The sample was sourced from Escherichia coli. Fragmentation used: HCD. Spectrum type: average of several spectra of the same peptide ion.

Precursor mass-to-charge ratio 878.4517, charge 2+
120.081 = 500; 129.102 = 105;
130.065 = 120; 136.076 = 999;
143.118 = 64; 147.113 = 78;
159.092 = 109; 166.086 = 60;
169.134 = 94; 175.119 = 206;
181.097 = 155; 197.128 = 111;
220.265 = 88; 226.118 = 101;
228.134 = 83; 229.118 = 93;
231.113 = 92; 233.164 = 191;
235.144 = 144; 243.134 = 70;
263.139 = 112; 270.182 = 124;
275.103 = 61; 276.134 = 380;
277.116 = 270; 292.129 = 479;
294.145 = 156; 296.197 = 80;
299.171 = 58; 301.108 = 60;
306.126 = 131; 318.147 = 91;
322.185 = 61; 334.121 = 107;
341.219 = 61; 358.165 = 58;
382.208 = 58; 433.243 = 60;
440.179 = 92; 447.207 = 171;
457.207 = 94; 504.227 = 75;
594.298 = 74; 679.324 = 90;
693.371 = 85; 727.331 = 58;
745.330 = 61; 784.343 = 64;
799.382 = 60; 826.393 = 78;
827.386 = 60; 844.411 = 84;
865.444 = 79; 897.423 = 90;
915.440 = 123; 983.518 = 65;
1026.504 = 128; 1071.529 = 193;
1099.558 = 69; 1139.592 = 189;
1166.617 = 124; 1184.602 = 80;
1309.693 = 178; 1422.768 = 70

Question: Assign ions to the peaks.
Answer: y1 +R (175.119); y2 +F (322.185); y5 +PEM (679.324); y6 +F (826.393); y8 +SL (1026.504); y9 +I (1139.592); y11 +GI (1309.693); y12 +I (1422.768); b2 +M(ox)W (334.121); b3 +I (447.207); b4 +G (504.227); a2 (306.126); immonium F (120.081); immonium W (159.092); y6 13C (827.386)

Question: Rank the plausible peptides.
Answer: M(ox)WIGIISLFPEMFR
Confidence: 98%

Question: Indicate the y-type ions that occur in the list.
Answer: y1, y2, y5, y6, y8, y9, y11 and y12.

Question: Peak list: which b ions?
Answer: b2, b3 and b4.

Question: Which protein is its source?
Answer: tRNA (guanine-N(1)-)-methyltransferase (trmD, P0A873), residues 1 to 14.

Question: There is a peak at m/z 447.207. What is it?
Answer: The ion b3 gives the peak at m/z 447.207; it corresponds to the first 3 residues (MWI), charge 1+.